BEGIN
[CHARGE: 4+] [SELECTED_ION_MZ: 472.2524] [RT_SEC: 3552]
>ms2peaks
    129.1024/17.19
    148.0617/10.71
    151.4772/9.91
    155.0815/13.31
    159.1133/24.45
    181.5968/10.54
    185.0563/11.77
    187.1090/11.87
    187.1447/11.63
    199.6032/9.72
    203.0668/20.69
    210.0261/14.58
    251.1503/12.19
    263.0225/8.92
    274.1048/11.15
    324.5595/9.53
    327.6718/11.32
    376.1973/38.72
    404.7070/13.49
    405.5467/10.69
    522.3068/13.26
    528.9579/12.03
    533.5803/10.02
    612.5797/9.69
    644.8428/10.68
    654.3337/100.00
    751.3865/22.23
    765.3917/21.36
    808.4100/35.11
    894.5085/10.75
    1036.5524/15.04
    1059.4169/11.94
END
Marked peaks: 654.3337 [y6+], 376.1973 [b7++], 808.4100 [y8+], 159.1133 [a2+], 751.3865 [b7+], 203.0668 [int SD], 404.7070 [y8++], 155.0815 [int GP], 251.1503 [int HI], 528.9579 [y15+++], 187.1090 [b2+], 185.0563 [int SD-H2O], 327.6718 [y6++], 274.1048 [int SDA]
Possible identities:
1) VSDALQHITIGPPAHSRS (fairly high, 90%)
PTMs: none | Formula: C81H132N26O26 | Theoretical neutral mass: 1884.9806 Da | Error: -0.1 ppm | Explained intensity: 61% | From protein: Rho GTPase-activating protein 190 isoform X1 (LOC113498072, A0A7E5VZJ4) | Species: Trichoplusia ni | Observed mass: 1884.980 Da | Termini: one end was not made by the enzyme

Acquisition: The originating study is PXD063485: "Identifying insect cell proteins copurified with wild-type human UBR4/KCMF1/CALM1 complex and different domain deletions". Sample from Trichoplusia ni. Complexes overexpressed in High Five cells, purified by HisTrap and size-exclusion chromatography; in-solution urea denaturation, DTT/IAA, digestion with trypsin, LysC or AspN (semi-specific N-terminal search); Orbitrap Exploris 480. Sample details: strain: High Five cells; material: purified recombinant human UBR4/KCMF1/CALM1 complex with copurified insect proteins; extract: HisTrap affinity and size-exclusion purification. The proteins underwent Asp-N digestion. Recorded with HCD fragmentation (instrument: Orbitrap Exploris 480).